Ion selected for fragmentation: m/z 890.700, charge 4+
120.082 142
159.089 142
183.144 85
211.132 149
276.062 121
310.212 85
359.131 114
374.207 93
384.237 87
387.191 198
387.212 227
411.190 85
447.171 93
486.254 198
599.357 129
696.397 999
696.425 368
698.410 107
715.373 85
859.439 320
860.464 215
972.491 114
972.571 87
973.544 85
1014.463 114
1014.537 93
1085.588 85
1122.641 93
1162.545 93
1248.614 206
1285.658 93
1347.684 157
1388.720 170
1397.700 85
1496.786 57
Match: FLDNSLDTVLNRPPGFLQVC(+57.02)DWLYPLVPDR
Confidence in the match: tentative
Precursor neutral mass: 3558.771 Da
Explained peaks: 696.397 (y_6+); 387.191 (y_3+); 1388.720 (b_12+); 120.082 (immonium F); 159.089 (immonium W); 599.357 (y_5+); 1014.537 (b_18++); 374.207 (internal-LYP); 384.237 (internal-LNR); 310.212 (internal-PLV)

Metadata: Organism(s): Homo sapiens. Sample details: strain: induced pluripotent stem cell line 606A1, passage 46; material: cell lysate. The peptides come from proteins digested with trypsin. Recorded on TripleTOF 5600.